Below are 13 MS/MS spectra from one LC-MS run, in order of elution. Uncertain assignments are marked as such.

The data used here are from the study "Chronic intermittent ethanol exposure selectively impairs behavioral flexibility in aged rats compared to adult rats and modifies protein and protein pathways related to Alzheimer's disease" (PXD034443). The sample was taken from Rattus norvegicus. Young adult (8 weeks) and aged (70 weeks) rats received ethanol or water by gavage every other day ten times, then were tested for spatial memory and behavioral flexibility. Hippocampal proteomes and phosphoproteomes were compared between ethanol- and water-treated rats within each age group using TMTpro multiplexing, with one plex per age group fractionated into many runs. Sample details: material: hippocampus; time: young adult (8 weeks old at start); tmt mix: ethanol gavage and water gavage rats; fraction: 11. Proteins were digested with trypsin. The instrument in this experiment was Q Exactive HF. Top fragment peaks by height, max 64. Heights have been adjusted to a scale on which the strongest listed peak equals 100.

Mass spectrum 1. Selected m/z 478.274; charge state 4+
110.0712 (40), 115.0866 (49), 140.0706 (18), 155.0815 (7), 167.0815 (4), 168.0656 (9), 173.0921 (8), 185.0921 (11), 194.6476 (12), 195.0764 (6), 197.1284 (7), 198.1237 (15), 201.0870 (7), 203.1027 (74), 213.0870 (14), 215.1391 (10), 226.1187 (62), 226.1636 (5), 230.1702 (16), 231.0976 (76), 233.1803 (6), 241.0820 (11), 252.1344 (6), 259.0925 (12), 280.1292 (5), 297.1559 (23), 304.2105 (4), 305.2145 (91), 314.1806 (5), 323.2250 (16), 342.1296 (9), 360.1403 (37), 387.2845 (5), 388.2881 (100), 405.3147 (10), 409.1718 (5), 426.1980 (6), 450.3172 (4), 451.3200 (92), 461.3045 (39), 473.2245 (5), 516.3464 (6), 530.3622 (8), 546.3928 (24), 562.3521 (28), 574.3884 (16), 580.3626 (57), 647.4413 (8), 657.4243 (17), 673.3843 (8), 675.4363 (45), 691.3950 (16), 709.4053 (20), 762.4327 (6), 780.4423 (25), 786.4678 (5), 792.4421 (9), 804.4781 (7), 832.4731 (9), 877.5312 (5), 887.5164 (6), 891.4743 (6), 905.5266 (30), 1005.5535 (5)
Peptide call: TEELK[TMTpro]PQAEEK[TMTpro]
Estimated probability: 99%
Intensity explained: 54% | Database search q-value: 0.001 | Taxon: Rattus norvegicus
Identified fragments:
203.1027 → a2
213.0870 → b2-H2O
226.1636 → y1++
231.0976 → b2
297.1559 → internal-PQA
305.2145 → whole tag
342.1296 → b3-H2O
360.1403 → b3
426.1980 → internal-PQAE
451.3200 → y1
473.2245 → b4
562.3521 → y2-H2O
580.3626 → y2
657.4243 → internal-ELK[TMTpro]-H2O
675.4363 → internal-ELK[TMTpro]
691.3950 → y3-H2O
709.4053 → y3
762.4327 → y4-H2O
780.4423 → y4
804.4781 → internal-EELK[TMTpro]
877.5312 → a5
887.5164 → b5-H2O
891.4743 → y5-NH3
905.5266 → b5
1005.5535 → y6

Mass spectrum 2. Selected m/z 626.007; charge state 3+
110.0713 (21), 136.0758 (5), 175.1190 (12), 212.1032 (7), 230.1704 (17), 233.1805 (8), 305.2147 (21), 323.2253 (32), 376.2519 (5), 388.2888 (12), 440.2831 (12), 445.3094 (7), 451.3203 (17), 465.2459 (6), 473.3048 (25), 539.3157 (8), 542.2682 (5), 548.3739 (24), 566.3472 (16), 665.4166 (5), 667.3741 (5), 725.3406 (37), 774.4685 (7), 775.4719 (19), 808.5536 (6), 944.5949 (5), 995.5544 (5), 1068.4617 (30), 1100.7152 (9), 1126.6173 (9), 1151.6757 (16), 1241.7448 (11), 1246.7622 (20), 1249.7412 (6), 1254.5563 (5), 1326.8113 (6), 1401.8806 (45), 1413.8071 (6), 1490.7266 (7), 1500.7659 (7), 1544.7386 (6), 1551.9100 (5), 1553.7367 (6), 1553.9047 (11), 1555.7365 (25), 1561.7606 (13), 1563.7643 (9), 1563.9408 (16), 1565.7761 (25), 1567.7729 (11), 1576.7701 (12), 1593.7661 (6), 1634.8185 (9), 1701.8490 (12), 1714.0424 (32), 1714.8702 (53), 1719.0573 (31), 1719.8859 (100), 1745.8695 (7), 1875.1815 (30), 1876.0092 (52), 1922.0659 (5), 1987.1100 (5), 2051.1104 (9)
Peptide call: [TMTpro]-AK[TMTpro]PMDVYC[Carbamidomethyl]QR
Estimated probability: 65%
Other candidates: another sequence or form, 35%
Identified fragments:
136.0758 → imm Y
175.1190 → y1
305.2147 → whole tag
376.2519 → b1
725.3406 → y5
808.5536 → b2
1068.4617 → y8
1151.6757 → b5
1413.8071 → b7
1500.7659 → y9
1876.0092 → p

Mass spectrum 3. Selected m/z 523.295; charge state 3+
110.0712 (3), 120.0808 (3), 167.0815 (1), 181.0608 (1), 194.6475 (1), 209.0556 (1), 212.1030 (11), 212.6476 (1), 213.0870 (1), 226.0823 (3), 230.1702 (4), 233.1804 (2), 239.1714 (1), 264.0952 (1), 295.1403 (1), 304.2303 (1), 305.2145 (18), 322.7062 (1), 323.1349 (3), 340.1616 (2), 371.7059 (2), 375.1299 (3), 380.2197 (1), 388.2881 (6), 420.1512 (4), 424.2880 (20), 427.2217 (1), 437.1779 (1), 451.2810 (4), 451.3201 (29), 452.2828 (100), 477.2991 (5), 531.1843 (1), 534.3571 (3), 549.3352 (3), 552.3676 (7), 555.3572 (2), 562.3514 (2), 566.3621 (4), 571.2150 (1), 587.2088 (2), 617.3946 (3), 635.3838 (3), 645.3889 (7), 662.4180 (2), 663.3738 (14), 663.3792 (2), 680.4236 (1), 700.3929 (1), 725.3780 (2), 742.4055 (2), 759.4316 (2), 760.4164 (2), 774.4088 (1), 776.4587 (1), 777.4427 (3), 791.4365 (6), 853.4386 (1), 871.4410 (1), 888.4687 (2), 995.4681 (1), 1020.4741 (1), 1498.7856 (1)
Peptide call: [TMTpro]-FPNQN[Ammonia-loss]QTK[TMTpro]
Estimated probability: 70%
Other candidates: [TMTpro]-FPNQNQ[Ammonia-loss]TK[TMTpro], 5%; another sequence or form, 25%
These differ only in where the modification sits.
Identified fragments (best match):
120.0808 → imm F
212.1030 → internal-PN
226.0823 → internal-QN[Ammonia-loss]
305.2145 → whole tag
340.1616 → internal-PNQ
380.2197 → y4-H2O++
424.2880 → a1
437.1779 → internal-PNQN[Ammonia-loss]
451.3201 → y1
452.2828 → b1
534.3571 → y2-H2O
549.3352 → b2
552.3676 → y2
635.3838 → a3
662.4180 → y3-H2O
663.3792 → b3
680.4236 → y3
759.4316 → y4-H2O
760.4164 → y4-NH3
774.4088 → b4-NH3
777.4427 → y4
791.4365 → b4

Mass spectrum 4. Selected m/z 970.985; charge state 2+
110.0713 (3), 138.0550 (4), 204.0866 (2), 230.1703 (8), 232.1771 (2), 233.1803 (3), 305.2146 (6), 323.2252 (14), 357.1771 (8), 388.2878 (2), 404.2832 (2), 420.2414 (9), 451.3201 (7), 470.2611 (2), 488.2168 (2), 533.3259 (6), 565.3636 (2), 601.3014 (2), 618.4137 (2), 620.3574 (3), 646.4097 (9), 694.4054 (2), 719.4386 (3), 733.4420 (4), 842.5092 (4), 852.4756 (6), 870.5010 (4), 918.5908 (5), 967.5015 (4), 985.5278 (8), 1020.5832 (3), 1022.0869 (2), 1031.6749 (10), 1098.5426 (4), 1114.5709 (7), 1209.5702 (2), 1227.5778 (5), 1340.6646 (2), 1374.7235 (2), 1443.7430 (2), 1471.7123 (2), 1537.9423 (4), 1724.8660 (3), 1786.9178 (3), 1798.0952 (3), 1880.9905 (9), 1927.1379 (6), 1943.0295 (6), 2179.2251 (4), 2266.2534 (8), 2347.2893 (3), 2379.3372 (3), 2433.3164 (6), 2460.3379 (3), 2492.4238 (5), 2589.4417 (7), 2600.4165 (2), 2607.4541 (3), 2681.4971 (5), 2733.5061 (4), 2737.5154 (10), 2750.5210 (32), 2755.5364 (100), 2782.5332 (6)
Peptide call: IDQLMIEMDGTENK[TMTpro]
Estimated probability: 90%
Intensity explained: 14% | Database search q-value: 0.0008
Identified fragments:
305.2146 → whole tag
357.1771 → b3
451.3201 → y1
470.2611 → b4
565.3636 → y2
601.3014 → b5
694.4054 → y3
852.4756 → y5
967.5015 → y6
1098.5426 → y7
1209.5702 → y8-H2O
1227.5778 → y8
1340.6646 → y9
1471.7123 → y10

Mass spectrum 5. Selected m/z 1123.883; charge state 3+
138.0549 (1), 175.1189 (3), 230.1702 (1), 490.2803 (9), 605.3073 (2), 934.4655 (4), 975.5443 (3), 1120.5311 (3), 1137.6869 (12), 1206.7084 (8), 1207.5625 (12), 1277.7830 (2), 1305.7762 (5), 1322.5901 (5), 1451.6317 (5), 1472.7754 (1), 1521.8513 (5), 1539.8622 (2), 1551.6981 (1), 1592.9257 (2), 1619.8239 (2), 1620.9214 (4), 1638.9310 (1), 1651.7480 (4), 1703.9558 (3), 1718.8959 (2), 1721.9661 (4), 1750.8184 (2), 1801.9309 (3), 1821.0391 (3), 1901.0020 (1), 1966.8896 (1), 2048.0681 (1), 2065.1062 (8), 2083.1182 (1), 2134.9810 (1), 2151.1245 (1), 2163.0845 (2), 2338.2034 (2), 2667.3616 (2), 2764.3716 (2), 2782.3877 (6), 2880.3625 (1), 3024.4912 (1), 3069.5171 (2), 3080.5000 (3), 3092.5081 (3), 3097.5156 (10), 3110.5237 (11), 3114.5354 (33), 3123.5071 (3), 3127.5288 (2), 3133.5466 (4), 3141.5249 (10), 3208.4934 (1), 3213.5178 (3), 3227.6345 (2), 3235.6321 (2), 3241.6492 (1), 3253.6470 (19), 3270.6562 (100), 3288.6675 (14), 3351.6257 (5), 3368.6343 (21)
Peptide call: [TMTpro]-K[TMTpro]REDS[Phospho]VSEVTVEDSGESLEDLMAR
Estimated probability: 98%
Intensity explained: 32% | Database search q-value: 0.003
Identified fragments:
175.1189 → y1
490.2803 → y4
605.3073 → y5
934.4655 → y8
975.5443 → b12-H3PO4++
1120.5311 → y10
1137.6869 → b4
1206.7084 → b5-H3PO4
1207.5625 → y11
1305.7762 → b6-H3PO4
1322.5901 → y12
1451.6317 → y13
1472.7754 → b7-H2O
1521.8513 → b8-H3PO4
1619.8239 → b8
1620.9214 → b9-H3PO4
1651.7480 → y15
1718.8959 → b9
1721.9661 → b10-H3PO4
1750.8184 → y16
1801.9309 → b10-H2O
1821.0391 → b11-H3PO4
1901.0020 → b11-H2O
1966.8896 → y18
2048.0681 → b12
2065.1062 → b13-H3PO4
2134.9810 → y20-H3PO4
2163.0845 → b13
2338.2034 → b16-H3PO4
2667.3616 → b19-H3PO4
2782.3877 → b20-H3PO4
2880.3625 → b20

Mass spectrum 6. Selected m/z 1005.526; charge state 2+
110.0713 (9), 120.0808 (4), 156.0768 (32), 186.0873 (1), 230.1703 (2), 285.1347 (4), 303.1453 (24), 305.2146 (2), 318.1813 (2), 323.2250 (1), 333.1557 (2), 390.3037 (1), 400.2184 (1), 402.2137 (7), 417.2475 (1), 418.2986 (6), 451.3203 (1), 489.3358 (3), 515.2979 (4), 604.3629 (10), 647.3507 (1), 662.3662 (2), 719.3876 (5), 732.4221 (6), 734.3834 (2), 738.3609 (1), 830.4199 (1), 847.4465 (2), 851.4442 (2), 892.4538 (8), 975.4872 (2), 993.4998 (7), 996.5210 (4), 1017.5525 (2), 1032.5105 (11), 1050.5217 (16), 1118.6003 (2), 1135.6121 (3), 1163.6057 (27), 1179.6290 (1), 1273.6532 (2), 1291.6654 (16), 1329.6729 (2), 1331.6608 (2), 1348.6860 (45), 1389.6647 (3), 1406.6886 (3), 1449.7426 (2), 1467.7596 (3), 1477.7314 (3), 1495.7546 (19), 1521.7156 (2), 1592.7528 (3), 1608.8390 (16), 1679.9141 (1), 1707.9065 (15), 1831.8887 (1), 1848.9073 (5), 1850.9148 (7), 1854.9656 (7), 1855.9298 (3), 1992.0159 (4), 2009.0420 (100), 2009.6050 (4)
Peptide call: [TMTpro]-LADQC[Carbamidomethyl]TGLQGFLVFH
Estimated probability: 99%
Intensity explained: 71% | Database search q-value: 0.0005
Identified fragments:
110.0713 → imm H
120.0808 → imm F
156.0768 → y1
186.0873 → internal-QG
285.1347 → y2-H2O
303.1453 → y2
305.2146 → whole tag
318.1813 → internal-GFL
333.1557 → internal-QGF
390.3037 → a1
400.2184 → internal-TGLQ
402.2137 → y3
417.2475 → internal-GFLV
418.2986 → b1
489.3358 → b2
515.2979 → y4
604.3629 → b3
662.3662 → y5
719.3876 → y6
732.4221 → b4
830.4199 → y7-NH3
847.4465 → y7
892.4538 → b5
975.4872 → b6-H2O
993.4998 → b6
996.5210 → p-H2O++
1017.5525 → y9
1032.5105 → b7-H2O
1050.5217 → b7
1118.6003 → y10
1135.6121 → a8
1163.6057 → b8
1273.6532 → b9-H2O
1291.6654 → b9
1331.6608 → b10-NH3
1348.6860 → b10
1389.6647 → y12-NH3
1406.6886 → y12
1467.7596 → a11
1477.7314 → b11-H2O
1495.7546 → b11
1521.7156 → y13
1592.7528 → y14
1608.8390 → b12
1679.9141 → a13
1707.9065 → b13
1854.9656 → b14

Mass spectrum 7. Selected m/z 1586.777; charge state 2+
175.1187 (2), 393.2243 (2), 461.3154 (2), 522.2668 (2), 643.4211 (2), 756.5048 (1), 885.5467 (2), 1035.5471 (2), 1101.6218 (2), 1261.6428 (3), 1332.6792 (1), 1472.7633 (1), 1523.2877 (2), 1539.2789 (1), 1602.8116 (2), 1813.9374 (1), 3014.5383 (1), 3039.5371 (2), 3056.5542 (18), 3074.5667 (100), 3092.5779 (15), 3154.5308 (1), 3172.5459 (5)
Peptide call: [TMTpro]-RLS[Phospho]LESEGANEGAAAAPELSALEEAFR
Estimated probability: 85%
Other candidates: another sequence or form, 15%
Intensity explained: 18% | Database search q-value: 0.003 | Taxon: Rattus norvegicus
Identified fragments:
175.1187 → y1
393.2243 → y3
461.3154 → b1
522.2668 → y4
643.4211 → b3-H3PO4
756.5048 → b4-H3PO4
885.5467 → b5-H3PO4
1035.5471 → y9
1101.6218 → b7-H3PO4
1261.6428 → y11
1332.6792 → y12
1472.7633 → b11-H3PO4
1602.8116 → y16
1813.9374 → b16-H3PO4
3172.5459 → p

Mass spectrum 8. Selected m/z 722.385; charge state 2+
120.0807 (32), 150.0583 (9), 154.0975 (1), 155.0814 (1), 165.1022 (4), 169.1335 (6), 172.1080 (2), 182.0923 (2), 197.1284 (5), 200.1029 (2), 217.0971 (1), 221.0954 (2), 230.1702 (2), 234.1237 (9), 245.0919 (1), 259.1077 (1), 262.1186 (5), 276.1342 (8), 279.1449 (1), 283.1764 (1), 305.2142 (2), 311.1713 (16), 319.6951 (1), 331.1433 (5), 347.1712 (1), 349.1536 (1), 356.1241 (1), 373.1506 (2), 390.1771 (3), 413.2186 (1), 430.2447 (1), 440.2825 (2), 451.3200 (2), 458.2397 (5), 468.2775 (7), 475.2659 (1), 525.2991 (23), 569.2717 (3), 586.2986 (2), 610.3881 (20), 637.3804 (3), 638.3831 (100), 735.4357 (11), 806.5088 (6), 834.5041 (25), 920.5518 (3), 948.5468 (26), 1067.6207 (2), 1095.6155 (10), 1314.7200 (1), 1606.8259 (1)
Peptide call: [TMTpro]-YGLPVNFQAM
Estimated probability: 99%
Intensity explained: 91% | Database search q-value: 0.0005
Identified fragments:
120.0807 → imm F
150.0583 → y1
169.1335 → internal-PV-CO
172.1080 → internal-QA-CO
197.1284 → internal-PV
200.1029 → internal-QA
221.0954 → y2
234.1237 → internal-NF-CO
262.1186 → internal-NF
276.1342 → internal-FQ
305.2142 → whole tag
311.1713 → internal-PVN
331.1433 → y3-H2O
347.1712 → internal-FQA
349.1536 → y3
390.1771 → internal-NFQ
440.2825 → a1
458.2397 → internal-PVNF
468.2775 → b1
525.2991 → b2
586.2986 → internal-PVNFQ
610.3881 → a3
638.3831 → b3
735.4357 → b4
806.5088 → a5
834.5041 → b5
920.5518 → a6
948.5468 → b6
1067.6207 → a7
1095.6155 → b7

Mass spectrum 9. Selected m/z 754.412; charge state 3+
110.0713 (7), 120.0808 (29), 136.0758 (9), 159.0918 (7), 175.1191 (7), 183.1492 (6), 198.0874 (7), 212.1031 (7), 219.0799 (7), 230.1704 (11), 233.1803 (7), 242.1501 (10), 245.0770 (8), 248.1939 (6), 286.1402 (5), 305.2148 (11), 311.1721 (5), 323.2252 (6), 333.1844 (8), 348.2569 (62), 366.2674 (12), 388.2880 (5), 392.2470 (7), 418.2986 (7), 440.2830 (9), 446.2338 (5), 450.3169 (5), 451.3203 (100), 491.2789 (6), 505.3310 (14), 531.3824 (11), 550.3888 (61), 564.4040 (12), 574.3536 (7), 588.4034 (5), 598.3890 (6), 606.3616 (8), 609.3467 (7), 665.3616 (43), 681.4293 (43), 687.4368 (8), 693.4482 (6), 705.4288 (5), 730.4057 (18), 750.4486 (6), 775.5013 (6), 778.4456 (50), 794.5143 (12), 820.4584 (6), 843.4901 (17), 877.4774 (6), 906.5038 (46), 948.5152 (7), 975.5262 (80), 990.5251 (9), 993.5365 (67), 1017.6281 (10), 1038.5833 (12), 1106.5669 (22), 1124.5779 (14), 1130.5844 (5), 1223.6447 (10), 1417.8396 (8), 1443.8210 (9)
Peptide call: [TMTpro]-SIC[Carbamidomethyl]LQSMVDELMVK[TMTpro]
Estimated probability: 99%
Intensity explained: 60% | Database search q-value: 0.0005 | Taxon: Rattus norvegicus
Identified fragments:
219.0799 → internal-SM
242.1501 → internal-LQ
245.0770 → internal-DE
305.2148 → whole tag
392.2470 → b1
451.3203 → y1
505.3310 → b2
550.3888 → y2
665.3616 → b3
681.4293 → y3
750.4486 → a4
778.4456 → b4
794.5143 → y4
906.5038 → b5
975.5262 → b6-H2O
993.5365 → b6
1038.5833 → y6
1106.5669 → b7-H2O
1124.5779 → b7
1223.6447 → b8

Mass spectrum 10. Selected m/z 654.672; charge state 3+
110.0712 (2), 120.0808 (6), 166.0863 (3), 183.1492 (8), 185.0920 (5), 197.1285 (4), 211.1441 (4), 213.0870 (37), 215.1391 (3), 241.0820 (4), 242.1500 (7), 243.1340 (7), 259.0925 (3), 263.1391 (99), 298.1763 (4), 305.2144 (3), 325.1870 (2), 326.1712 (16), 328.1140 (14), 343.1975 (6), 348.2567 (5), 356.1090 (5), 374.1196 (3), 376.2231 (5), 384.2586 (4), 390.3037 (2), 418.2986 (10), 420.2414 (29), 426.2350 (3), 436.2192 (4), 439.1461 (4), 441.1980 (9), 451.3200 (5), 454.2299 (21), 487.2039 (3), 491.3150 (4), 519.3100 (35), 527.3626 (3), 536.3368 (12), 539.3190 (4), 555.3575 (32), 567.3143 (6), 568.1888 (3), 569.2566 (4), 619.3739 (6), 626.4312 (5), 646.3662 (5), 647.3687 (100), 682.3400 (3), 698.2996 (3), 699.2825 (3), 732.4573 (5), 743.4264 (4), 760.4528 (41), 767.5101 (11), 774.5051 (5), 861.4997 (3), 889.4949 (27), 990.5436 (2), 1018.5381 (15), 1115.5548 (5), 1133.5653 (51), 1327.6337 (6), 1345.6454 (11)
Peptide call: [TMTpro]-DVQLEEDPDLQLPF
Estimated probability: 99%
Intensity explained: 81% | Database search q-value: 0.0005
Identified fragments:
120.0808 → imm F
166.0863 → y1
183.1492 → internal-LP-CO
185.0920 → internal-DP-CO
211.1441 → internal-LP
213.0870 → internal-DP
215.1391 → internal-LE-CO
241.0820 → internal-EE-H2O
242.1500 → internal-QL
243.1340 → internal-LE
259.0925 → internal-EE
263.1391 → y2
305.2144 → whole tag
326.1712 → internal-PDL
328.1140 → internal-DPD
356.1090 → internal-EED-H2O
374.1196 → internal-EED
376.2231 → y3
420.2414 → b1
441.1980 → internal-DPDL
454.2299 → internal-PDLQ
487.2039 → internal-LEED
491.3150 → a2
519.3100 → b2
567.3143 → internal-PDLQL
619.3739 → a3
647.3687 → b3
732.4573 → a4
743.4264 → b4-NH3
760.4528 → b4
861.4997 → a5
889.4949 → b5
990.5436 → a6
1018.5381 → b6
1115.5548 → b7-H2O
1133.5653 → b7
1327.6337 → b9-H2O
1345.6454 → b9

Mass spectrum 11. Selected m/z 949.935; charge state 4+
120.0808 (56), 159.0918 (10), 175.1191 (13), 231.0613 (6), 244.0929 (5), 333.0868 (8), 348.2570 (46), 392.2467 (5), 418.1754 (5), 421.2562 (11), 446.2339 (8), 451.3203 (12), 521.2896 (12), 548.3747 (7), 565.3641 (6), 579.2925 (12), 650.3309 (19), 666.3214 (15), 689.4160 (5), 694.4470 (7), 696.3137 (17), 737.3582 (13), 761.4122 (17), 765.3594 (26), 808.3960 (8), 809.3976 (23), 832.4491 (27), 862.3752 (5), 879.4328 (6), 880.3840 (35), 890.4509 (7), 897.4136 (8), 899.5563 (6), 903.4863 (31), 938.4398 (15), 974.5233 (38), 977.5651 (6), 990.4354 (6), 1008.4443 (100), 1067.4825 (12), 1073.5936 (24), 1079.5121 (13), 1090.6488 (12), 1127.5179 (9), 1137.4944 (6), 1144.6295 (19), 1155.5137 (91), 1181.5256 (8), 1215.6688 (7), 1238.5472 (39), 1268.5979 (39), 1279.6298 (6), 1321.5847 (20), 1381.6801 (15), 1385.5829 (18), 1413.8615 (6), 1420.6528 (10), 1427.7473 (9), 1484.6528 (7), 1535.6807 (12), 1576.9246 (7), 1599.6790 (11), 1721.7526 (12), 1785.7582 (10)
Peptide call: [TMTpro]-SEEDDQFIILAC[Carbamidomethyl]DGIWDVM[Oxidation]GNEELC[Carbamidomethyl]DFVR at M+1
Estimated probability: 99%
Intensity explained: 64% | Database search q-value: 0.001 | Taxon: Rattus norvegicus
Identified fragments:
120.0808 → imm F
159.0918 → imm W
175.1191 → y1
231.0613 → internal-DD
244.0929 → internal-DQ
333.0868 → internal-C[Carbamidomethyl]DG
392.2467 → b1
418.1754 → internal-VM[Oxidation]GN
421.2562 → y3
521.2896 → b2
650.3309 → b3
696.3137 → y5
765.3594 → b4
809.3976 → y6
862.3752 → b5-H2O
880.3840 → b5
938.4398 → y7
990.4354 → b6-H2O
1008.4443 → b6
1067.4825 → y8
1127.5179 → a7
1137.4944 → b7-H2O
1155.5137 → b7
1181.5256 → y9
1238.5472 → y10
1268.5979 → b8
1321.5847 → y11-CH4SO
1381.6801 → b9
1385.5829 → y11
1420.6528 → y12-CH4SO
1484.6528 → y12
1535.6807 → y13-CH4SO
1599.6790 → y13
1721.7526 → y14-CH4SO
1785.7582 → y14

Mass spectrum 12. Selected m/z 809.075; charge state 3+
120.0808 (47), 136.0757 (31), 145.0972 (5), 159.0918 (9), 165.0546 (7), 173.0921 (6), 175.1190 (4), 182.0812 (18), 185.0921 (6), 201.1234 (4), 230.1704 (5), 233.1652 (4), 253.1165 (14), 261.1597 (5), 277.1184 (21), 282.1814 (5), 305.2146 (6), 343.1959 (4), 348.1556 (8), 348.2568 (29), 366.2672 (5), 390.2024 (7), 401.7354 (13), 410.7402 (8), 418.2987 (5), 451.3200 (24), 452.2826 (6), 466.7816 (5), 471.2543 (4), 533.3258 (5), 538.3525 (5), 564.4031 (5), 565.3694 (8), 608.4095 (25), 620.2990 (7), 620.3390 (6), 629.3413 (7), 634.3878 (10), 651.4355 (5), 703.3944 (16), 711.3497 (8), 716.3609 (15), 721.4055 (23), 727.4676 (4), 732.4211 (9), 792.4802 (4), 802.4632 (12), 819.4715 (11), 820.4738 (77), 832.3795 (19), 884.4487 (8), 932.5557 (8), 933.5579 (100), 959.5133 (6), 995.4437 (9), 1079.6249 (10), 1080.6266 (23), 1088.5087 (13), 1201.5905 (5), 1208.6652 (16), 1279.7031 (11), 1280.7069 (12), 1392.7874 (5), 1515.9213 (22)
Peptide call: [TMTpro]-LDTSVIFEALATGC[Carbamidomethyl]TSTTAY
Estimated probability: 90%
Intensity explained: 54% | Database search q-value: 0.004
Identified fragments:
120.0808 → imm F
136.0757 → imm Y
145.0972 → internal-AT-CO
173.0921 → internal-AT
182.0812 → y1
233.1652 → internal-IF-CO
253.1165 → y2
261.1597 → internal-IF
277.1184 → internal-FE
305.2146 → whole tag
343.1959 → internal-LATG
348.1556 → internal-FEA
390.2024 → internal-IFE
418.2987 → b1
533.3258 → b2
703.3944 → b4-H2O
721.4055 → b4
792.4802 → a5
802.4632 → b5-H2O
820.4738 → b5
933.5579 → b6
1080.6266 → b7
1280.7069 → b9

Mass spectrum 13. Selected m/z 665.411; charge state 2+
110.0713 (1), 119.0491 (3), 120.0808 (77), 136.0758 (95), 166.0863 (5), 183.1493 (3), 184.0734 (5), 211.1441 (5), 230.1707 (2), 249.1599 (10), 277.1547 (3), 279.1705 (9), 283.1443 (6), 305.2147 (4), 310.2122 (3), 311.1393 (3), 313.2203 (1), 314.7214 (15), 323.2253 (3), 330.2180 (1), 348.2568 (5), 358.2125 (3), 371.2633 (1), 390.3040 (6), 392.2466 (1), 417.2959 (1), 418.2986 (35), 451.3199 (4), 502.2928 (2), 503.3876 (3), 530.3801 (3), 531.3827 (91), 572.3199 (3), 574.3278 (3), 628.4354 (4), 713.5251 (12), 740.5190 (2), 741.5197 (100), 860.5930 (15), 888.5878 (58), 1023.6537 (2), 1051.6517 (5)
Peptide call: [TMTpro]-IIPLFYLF
Estimated probability: 99%
Intensity explained: 90% | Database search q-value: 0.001
Identified fragments:
120.0808 → imm F
136.0758 → imm Y
166.0863 → y1
183.1493 → internal-IP-CO
211.1441 → internal-IP
249.1599 → internal-YL-CO
277.1547 → internal-YL
279.1705 → y2
283.1443 → internal-FY-CO
305.2147 → whole tag
311.1393 → internal-FY
358.2125 → internal-PLF
390.3040 → a1
418.2986 → b1
503.3876 → a2
531.3827 → b2
628.4354 → b3
713.5251 → a4
741.5197 → b4
860.5930 → a5
888.5878 → b5
1023.6537 → a6
1051.6517 → b6